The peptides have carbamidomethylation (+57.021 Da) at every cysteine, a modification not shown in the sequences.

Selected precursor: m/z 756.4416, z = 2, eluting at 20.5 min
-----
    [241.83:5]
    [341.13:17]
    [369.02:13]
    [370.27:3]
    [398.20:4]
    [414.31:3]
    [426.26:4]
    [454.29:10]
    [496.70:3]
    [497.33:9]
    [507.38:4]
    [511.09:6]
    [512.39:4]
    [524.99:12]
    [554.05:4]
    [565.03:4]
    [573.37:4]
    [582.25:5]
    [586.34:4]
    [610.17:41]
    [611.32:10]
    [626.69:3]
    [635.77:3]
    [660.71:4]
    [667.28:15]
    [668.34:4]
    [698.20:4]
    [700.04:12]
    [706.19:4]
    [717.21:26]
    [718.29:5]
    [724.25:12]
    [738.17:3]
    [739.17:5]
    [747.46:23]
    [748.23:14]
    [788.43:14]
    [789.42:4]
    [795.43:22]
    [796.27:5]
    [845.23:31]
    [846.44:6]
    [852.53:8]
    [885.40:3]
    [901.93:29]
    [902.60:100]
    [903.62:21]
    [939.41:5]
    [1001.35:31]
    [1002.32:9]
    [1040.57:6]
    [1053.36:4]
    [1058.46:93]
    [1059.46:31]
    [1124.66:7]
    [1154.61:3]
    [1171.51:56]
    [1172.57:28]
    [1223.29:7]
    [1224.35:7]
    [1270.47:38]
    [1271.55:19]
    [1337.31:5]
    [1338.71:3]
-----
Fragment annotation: y5+ at 573.37, y7+ +GS at 717.21, y8+ +A at 788.43, y9+ +G at 845.23, y10+ +G at 902.60, y11+ +V at 1001.35, y12+ +G at 1058.46, y13+ +I at 1171.51, y13++ at 586.34, y14+ +V at 1270.47, y14++ at 635.77, b3+ +IKV at 341.13, b4+ +I at 454.29, b5+ +G at 511.09, b6+ +V at 610.17, b7+ +G at 667.28, b8+ +G at 724.25, b9+ +A at 795.43, b10+ +G at 852.53, b11+ +S at 939.41, b12+ +N at 1053.36, b13+ +A at 1124.66, y10-NH3+ at 885.40, b8-H2O+ at 706.19, a4+ at 426.26, a6+ at 582.25, y15++ or y7-NH3+ at 700.04, p-H2O++ at 747.46, b6+ isotope at 611.32, b7+ isotope at 668.34, y7+ isotope at 718.29, y8+ isotope at 789.42, b9+ isotope at 796.27, y10+ isotope at 903.62, y11+ isotope at 1002.32, y12+ isotope at 1059.46, y13+ isotope at 1172.57, y14+ isotope at 1271.55
Leading candidate: IKVIGVGGAGSNAVNR
How sure: very high
Close rivals: none in contention
Modifications: none | Formula: C64H114N22O20 | Precursor mass error: +7.1 ppm | Intensity explained: 82% | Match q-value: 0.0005 | From protein: Cell division protein FtsZ (ftsZ, A0A2T5IR51) | Protein positions: 15-30 | Protein's organism: Trichococcus patagoniensis | Observed mass: 1510.869 Da | Order taken from the database: I1-K2, V14-R16

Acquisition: The biological source of the sample is Trichococcus patagoniensis. Sample details: strain: DSM 18806T; material: cells; treatment: growth at 30 °C; extract: French press lysate, in-gel tryptic digest; fraction: gel slice b. Digested with trypsin. Acquisition details: instrument LTQ Orbitrap, fragmentation CID. Fragment masses are of low resolution, good to about 0.5 m/z.